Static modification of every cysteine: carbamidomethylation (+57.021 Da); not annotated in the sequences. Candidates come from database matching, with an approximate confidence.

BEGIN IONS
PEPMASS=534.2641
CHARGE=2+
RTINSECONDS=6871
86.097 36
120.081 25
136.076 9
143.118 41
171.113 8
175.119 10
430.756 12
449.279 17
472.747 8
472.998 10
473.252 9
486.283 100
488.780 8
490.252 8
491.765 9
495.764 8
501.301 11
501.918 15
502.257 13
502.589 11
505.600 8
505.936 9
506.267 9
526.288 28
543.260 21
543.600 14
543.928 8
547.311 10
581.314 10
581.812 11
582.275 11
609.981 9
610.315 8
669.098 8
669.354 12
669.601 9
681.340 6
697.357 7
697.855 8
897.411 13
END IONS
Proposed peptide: GIDTVMFER - 99%
PTMs: none
Formula: C46H74N12O15S
Theoretical neutral mass: 1066.5117 Da
Error: +1.8 ppm
Intensity explained: 26%
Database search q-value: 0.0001
Observed mass: 1066.514 Da
Residues whose order the peaks leave open: G1-I2, D3-T4, M6-E8
Peak annotations:
| m/z | ion |
|---|---|
| 86.10 | imm L/I |
| 120.08 | imm F |
| 143.12 | a2 |
| 171.11 | b2 |
| 175.12 | y1 |
| 582.28 | y4 |
| 681.34 | y5 |
| 897.41 | y7 |

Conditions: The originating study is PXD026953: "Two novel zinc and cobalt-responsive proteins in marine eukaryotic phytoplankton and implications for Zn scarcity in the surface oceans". Log-phase biomass pooled from duplicate cultures; SDS/HEPES lysis, DTT/iodoacetamide, magnetic bead (SP3-like) cleanup, overnight trypsin digestion; reverse-phase LC-MS/MS on a Q Exactive, technical triplicate injections, spectral counting. Recorded for this sample: organism: Thalassiosira pseudonana; strain: CCMP1335; material: whole cells; treatment: zinc added (no cobalt); time: log phase; medium: EDTA-buffered trace metal seawater medium. enzyme=trypsin. The mass spectrometer used for acquisition was Q Exactive.